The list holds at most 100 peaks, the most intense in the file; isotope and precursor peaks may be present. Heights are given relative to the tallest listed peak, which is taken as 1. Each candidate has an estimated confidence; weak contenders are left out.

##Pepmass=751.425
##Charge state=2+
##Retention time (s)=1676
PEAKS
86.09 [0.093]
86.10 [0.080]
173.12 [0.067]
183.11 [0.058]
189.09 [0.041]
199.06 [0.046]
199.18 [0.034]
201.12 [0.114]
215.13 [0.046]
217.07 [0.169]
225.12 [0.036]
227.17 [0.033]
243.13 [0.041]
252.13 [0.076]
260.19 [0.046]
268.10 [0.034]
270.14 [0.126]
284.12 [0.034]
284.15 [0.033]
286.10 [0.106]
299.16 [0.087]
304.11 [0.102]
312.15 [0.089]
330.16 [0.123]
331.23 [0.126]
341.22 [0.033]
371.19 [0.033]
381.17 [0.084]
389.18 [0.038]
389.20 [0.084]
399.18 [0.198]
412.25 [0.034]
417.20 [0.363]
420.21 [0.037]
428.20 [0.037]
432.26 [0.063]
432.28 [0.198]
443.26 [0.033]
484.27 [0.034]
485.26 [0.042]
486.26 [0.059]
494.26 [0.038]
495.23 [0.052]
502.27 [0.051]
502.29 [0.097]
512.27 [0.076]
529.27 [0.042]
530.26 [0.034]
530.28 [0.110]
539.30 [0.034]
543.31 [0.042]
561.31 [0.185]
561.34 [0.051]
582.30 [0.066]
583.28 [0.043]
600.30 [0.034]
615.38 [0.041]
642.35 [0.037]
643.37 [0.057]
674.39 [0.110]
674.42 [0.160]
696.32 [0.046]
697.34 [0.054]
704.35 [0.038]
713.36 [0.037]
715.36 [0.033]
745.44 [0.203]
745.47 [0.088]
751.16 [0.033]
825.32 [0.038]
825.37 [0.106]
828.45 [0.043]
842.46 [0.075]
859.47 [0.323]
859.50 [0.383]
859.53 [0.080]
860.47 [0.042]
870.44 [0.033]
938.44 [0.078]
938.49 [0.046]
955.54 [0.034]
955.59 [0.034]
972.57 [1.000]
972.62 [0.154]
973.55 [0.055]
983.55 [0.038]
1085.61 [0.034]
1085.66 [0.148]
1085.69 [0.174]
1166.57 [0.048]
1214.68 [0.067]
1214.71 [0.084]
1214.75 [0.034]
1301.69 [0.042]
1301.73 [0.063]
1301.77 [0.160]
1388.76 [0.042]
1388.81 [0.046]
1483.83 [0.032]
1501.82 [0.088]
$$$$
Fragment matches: y2+ = 260.19, y3+ = 331.23, y4+ = 432.28, y5+ = 561.31, y6+ = 674.39, y7+ = 745.44, y8+ = 859.50, y9+ = 972.57, y10+ = 1085.66, y11+ = 1214.71, y12+ = 1301.73, y13+ = 1388.76, b2+ = 201.12, b4+ = 417.20, b5+ = 530.28, b6+ = 643.37, b8+ = 828.45, y8-NH3+ = 842.46, y9-NH3+ = 955.54, y12-H2O++ = 642.35, b2-H2O+ = 183.11, b3-H2O+ = 270.14, b4-H2O+ = 399.18, b5-H2O+ = 512.27, a4+ = 389.20, a5+ = 502.29, a6+ = 615.38, internal IL-CO = 199.18, internal IL = 227.17, internal SSE-H2O = 286.10, internal SSE = 304.11, internal ILN = 341.22, internal ILNA = 412.25
Leading candidate: LSSEILNALETALK
Reliability: 0.99
Other contenders: none found
PTMs: none | Formula: C66H116N16O23 | Monoisotopic mass: 1500.8399 Da | Backbone bonds with an ion: 12 of 13 | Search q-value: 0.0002 | Residues whose order the peaks leave open: L13-K14

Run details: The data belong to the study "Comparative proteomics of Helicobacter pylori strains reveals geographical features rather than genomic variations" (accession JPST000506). Recorded for this sample: organism: Helicobacter pylori. The peptides result from digestion with trypsin.